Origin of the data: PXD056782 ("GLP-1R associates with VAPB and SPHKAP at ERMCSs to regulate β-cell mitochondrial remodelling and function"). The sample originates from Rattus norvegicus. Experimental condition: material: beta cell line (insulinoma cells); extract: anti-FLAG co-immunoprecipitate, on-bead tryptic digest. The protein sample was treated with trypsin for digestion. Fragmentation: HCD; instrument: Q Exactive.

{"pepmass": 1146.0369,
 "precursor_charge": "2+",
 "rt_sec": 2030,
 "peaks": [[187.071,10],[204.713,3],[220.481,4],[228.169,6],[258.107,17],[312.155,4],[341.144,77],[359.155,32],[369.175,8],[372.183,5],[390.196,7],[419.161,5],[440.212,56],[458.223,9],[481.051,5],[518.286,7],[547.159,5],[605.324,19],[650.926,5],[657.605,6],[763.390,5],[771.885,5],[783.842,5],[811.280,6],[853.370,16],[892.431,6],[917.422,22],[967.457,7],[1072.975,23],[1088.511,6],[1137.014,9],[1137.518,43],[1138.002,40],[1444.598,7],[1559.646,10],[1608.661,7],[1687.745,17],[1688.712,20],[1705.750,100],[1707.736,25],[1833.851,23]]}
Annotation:
390.196 y3 +QDK
518.286 y4 +K
605.324 y5 +S
763.390 y7 +SA
892.431 y8 +E
1608.661 y14
1705.750 y15 +P
853.370 y15^2+
1833.851 y16 +K
917.422 y16^2+
1088.511 y20^2+
187.071 b2 +DA
258.107 b3 +A
359.155 b4 +T
458.223 b5 +V
1072.975 b20^2+
372.183 y3-18
1687.745 y15-18
1688.712 y15-17
341.144 b4-18
440.212 b5-18
1137.014 parent-18^2+
1137.518 parent-17^2+
228.169 VK internal
Candidates, best first:
1) DAATVKPTENNEEESASKQDK [very strong]
Mods: none
Elemental formula: C92H151N27O41
Theoretical neutral mass: 2290.0561 Da
Bonds covered: 13 of 20
Neutral mass: 2290.059 Da